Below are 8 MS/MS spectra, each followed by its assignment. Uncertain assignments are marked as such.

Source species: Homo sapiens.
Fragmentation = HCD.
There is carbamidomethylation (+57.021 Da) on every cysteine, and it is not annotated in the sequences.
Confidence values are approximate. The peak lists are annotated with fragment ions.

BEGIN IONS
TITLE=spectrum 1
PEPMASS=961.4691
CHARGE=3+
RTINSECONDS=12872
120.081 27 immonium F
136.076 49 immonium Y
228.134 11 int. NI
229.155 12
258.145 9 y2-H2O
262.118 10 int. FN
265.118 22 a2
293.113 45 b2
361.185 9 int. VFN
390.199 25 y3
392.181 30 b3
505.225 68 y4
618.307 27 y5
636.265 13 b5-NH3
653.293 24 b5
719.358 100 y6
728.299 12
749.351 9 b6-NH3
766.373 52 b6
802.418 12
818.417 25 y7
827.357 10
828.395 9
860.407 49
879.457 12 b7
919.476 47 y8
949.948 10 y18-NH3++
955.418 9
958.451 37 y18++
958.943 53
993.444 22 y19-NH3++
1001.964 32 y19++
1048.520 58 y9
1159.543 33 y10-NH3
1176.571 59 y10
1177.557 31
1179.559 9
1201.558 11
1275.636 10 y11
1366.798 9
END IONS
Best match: YEVFNIISPSNNGGNVQETVTIDNEK via the M+1 peak (confidence 0.80); YEVFNIISPSNN(deam)GGNVQETVTIDNEK (confidence 0.05)

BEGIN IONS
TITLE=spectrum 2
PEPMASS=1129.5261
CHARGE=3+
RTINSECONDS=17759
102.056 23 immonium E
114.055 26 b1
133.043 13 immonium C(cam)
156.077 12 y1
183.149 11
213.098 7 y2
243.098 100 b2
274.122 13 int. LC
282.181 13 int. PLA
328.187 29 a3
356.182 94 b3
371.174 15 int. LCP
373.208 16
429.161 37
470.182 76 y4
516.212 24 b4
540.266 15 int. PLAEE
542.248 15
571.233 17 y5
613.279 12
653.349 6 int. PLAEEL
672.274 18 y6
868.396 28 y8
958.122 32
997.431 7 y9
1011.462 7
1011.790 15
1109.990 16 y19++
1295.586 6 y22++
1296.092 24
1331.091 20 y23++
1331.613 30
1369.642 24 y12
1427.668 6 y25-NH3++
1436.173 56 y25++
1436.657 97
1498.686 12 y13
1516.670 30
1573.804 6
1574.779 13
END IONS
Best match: (ac)-AELCPLAEELSCSICLEPFKEPVTTPCGH (confidence 0.99)
Molecular formula: C145H228N36O49S4 | Calculated mass: 3385.5339 Da | Backbone bonds with an ion: 16 of 28 | Residues whose order the peaks leave open: P5-L6, E8-L10, S11-L16, P18-K20, P22-V23, P26-C27

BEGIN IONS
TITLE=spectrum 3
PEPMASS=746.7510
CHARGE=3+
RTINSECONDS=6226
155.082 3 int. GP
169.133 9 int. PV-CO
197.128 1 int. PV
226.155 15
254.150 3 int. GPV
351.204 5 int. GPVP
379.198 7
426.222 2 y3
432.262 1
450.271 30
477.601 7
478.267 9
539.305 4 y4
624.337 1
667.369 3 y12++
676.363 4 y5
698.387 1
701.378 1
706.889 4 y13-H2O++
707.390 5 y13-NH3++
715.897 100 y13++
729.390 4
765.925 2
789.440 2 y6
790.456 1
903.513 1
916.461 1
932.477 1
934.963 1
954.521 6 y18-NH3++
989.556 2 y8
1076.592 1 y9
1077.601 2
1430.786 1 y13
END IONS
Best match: (carb)-NRQIGPVPGSLSSLLHLHNR (confidence 0.90)
Molecular formula: C96H160N34O28 | Calculated mass: 2237.2141 Da | Backbone bonds with an ion: 8 of 19 | Residues whose order the peaks leave open: N1-V7, G9-L11, S13-L14, H18-R20

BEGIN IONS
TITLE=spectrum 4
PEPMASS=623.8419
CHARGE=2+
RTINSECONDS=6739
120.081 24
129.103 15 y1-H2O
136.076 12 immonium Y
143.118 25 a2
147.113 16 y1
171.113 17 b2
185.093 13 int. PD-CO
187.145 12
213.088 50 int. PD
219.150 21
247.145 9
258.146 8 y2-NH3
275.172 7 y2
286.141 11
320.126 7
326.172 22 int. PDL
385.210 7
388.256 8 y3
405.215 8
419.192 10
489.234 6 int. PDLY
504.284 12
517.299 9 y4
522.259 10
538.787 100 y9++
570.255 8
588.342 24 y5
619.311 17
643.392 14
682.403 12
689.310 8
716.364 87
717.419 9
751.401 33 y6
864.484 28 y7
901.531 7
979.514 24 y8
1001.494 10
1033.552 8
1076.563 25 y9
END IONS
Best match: VAPDLYAELQK (confidence 0.99)
Molecular formula: C57H91N13O18 | Calculated mass: 1245.6605 Da | Backbone bonds with an ion: 9 of 10 | Residues whose order the peaks leave open: V1-A2

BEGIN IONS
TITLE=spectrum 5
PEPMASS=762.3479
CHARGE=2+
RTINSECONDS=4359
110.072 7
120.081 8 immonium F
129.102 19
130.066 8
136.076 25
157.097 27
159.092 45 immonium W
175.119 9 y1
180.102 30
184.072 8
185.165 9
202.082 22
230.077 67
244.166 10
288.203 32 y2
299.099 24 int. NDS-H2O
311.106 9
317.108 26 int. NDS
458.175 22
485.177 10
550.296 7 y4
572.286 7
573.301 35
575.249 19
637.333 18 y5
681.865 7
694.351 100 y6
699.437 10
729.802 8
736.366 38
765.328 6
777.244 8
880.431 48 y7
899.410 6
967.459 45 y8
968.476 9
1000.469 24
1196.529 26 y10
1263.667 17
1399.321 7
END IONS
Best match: (ac)-ERNDSWGSFDLR (confidence 0.99)
Molecular formula: C65H94N20O23 | Calculated mass: 1522.6801 Da | Backbone bonds with an ion: 8 of 11 | Residues whose order the peaks leave open: E1-R2, N3-D4, F9-D10

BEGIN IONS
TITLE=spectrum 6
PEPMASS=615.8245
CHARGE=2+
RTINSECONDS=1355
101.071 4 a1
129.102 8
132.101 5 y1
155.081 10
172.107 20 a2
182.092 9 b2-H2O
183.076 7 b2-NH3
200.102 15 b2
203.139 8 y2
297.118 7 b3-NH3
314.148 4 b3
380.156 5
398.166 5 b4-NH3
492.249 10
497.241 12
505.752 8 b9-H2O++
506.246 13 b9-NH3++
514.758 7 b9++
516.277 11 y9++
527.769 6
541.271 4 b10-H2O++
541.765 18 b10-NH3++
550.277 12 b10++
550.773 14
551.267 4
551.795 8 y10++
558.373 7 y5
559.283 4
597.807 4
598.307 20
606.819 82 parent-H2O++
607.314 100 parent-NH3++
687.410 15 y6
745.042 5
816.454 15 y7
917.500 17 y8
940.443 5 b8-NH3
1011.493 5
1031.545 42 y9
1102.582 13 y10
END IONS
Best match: QANTEERKAAL (confidence 0.99)
Molecular formula: C50H87N17O19 | Calculated mass: 1229.6364 Da | Backbone bonds with an ion: 8 of 10 | Residues whose order the peaks leave open: R7-A9

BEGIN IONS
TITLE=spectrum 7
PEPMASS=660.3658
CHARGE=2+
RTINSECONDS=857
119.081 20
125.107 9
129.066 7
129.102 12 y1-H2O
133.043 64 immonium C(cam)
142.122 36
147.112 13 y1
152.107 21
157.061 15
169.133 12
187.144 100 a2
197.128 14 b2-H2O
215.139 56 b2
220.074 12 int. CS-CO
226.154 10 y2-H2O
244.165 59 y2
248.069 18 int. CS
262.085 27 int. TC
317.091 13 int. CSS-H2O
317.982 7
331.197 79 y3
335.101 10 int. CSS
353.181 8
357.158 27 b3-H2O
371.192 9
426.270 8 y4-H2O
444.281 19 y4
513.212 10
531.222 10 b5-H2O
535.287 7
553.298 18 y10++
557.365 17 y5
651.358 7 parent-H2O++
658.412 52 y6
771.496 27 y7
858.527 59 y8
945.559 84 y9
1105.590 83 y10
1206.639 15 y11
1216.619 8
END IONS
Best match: LTCSSITILSPK (confidence 0.99)
Molecular formula: C57H102N14O19S | Calculated mass: 1318.7166 Da | Backbone bonds with an ion: 11 of 11 | Residues whose order the peaks leave open: none

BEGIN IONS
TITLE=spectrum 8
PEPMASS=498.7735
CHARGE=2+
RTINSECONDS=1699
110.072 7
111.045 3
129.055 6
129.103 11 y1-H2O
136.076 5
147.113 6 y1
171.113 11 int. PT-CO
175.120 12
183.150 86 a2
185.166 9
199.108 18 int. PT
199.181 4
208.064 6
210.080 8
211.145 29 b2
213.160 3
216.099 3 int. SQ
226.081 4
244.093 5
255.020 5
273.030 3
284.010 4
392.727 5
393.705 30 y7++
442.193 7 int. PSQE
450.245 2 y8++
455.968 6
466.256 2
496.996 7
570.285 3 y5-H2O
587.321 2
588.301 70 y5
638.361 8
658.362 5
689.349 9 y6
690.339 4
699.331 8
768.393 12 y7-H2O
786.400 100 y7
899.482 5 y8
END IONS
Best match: PLPTPSQEK (confidence 0.99)
Molecular formula: C44H73N11O15 | Calculated mass: 995.5288 Da | Backbone bonds with an ion: 5 of 8 | Residues whose order the peaks leave open: P5-E8